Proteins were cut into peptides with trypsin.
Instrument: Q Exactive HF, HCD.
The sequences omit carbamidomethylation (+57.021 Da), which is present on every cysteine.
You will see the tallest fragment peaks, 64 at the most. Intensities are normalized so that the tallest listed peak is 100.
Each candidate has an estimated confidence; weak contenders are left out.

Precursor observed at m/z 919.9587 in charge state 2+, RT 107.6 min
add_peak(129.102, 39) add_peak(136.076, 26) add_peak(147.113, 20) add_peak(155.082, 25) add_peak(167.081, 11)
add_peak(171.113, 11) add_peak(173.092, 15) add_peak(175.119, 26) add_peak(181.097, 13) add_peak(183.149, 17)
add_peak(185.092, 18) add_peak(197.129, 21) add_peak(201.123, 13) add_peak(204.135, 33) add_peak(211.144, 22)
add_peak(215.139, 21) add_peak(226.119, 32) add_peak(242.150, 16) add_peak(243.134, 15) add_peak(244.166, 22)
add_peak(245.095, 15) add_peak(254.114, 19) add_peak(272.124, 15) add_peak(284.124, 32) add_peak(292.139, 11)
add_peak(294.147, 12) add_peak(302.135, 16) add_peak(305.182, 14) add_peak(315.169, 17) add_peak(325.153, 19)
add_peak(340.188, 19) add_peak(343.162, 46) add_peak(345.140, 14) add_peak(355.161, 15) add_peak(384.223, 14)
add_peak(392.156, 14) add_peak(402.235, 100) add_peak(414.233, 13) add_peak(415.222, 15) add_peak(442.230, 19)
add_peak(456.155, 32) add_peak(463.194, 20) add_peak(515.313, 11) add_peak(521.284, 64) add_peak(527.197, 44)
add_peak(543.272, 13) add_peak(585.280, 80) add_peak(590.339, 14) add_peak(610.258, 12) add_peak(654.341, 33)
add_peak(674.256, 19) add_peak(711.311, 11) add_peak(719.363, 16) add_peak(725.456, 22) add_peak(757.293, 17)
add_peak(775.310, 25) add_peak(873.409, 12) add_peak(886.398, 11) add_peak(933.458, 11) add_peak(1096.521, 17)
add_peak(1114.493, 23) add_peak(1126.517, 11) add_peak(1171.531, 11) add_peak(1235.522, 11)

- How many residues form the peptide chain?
  The peptide is 16 residues long.

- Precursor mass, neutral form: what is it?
  The m/z less the proton mass (1.00728), all multiplied by 2, is 1837.903 Da.

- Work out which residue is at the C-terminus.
  K = lysine.

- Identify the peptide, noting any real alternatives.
  [+42.0106]-M[+15.9949]EHAFTPLEPLLPTGK [secure]

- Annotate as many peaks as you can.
  129.10  y1-H2O+
147.11  y1+
204.14  y2+
305.18  y3+
340.19  int(PLE)
384.22  y4-H2O+
392.16  b3-CH4SO+
402.24  y4+
456.16  b3+
463.19  b4-CH4SO+
527.20  b4+
674.26  b5+
711.31  b6-CH4SO+
719.36  b12++
725.46  y7+
757.29  b6-H2O+
775.31  b6+
1114.49  b9+

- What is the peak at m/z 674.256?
  Peak at m/z 674.256, assigned b5+: the first 5 residues (MEHAF), charge 1+.

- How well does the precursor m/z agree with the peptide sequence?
  By calculation the m/z is 919.9715, which means an error of -13.9 ppm.

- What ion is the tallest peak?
  The ion y4+ accounts for m/z 402.235: the last 4 residues (PTGK), charge 1+.

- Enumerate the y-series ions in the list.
  y1, y2, y3, y4 and y7.